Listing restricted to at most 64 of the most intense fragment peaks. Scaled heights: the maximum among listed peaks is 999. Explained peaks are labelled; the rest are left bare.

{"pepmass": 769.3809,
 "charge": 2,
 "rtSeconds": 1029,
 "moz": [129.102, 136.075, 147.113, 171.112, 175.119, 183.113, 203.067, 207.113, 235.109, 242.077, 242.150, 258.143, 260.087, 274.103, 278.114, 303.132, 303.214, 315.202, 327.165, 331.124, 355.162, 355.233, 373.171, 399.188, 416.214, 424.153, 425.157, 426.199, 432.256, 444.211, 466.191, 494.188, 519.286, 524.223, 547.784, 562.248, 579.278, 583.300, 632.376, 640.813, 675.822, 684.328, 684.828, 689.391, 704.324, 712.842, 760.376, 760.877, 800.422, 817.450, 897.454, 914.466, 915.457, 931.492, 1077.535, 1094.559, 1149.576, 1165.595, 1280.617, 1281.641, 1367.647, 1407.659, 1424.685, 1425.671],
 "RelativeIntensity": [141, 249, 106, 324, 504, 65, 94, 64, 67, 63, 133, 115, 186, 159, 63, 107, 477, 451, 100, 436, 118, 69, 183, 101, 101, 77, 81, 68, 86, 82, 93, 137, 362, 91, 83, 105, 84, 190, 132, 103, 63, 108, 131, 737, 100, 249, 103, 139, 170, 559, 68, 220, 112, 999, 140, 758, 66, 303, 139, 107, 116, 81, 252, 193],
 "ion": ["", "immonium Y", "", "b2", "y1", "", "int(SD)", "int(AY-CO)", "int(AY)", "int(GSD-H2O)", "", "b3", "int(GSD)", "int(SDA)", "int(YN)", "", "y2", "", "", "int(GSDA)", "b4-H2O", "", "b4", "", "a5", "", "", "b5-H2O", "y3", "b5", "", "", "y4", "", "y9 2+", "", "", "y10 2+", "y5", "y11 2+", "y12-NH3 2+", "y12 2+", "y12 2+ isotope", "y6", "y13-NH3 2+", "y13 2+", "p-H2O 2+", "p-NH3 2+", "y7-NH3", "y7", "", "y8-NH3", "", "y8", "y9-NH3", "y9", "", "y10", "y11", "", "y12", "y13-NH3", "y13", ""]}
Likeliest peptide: IGSDAYNQGLSEKR
Conf.: high, 99%
PTMs: none | Formula: C64H104N20O24 | Monoisotopic mass: 1536.7532 Da | Precursor error: -3.9 ppm | Explained intensity: 80% | Backbone bonds with an ion: 13 of 13 | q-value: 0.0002 | Order not fixed by the main ion series: none

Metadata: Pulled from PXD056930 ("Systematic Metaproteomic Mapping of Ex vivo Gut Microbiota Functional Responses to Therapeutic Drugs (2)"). Experimental condition: organism: human gut metagenome; material: feces (ex vivo cultured gut microbiota). Enzyme used for proteolysis: trypsin. Instrument: Orbitrap Exploris 480, HCD.